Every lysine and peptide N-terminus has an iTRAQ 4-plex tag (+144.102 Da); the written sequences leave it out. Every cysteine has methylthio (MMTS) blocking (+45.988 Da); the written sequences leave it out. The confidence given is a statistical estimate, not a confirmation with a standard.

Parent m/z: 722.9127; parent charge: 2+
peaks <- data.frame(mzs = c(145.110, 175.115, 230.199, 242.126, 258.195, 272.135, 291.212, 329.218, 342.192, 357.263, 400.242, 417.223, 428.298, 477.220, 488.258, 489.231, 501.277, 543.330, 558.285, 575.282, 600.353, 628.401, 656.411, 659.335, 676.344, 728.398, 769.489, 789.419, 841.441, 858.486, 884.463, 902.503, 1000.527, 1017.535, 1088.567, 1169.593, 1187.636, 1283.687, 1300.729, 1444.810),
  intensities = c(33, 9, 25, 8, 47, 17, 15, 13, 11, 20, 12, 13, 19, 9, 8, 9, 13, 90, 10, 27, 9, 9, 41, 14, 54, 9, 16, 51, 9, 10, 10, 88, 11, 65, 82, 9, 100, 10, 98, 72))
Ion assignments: 175.12 y1 | 417.22 y4 | 488.26 y5 | 575.28 y6 | 676.34 y7 | 789.42 y8 | 902.50 y9 | 1017.54 y10 | 1088.57 y11 | 1187.64 y12 | 258.20 b1 | 357.26 b2 | 428.30 b3 | 543.33 b4 | 656.41 b5 | 769.49 b6 | 272.14 y2-NH3 | 230.20 a1 | 145.11 cleaved tag
Likeliest peptide: LVADLITSAGANR, probability 99%
Formula: C59[13C]3H109N18[15N]O20
Monoisotopic mass: 1443.8167 Da
Share of listed intensity explained: 68%
Cleavages seen: 10 of 12
Residues whose order the peaks leave open: G10-N12

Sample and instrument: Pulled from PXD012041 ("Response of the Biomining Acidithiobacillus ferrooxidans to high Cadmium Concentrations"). Sample origin: Acidithiobacillus ferrooxidans ATCC 53993. Sample conditions: strain: ATCC 53993; material: cells; itraq mix: control (114), adapted to 100 mM CdSO4 (115), 60 min shock in 75 mM CdSO4 (116). Digestion protease: trypsin. The mass spectrometer used for acquisition was TripleTOF 5600.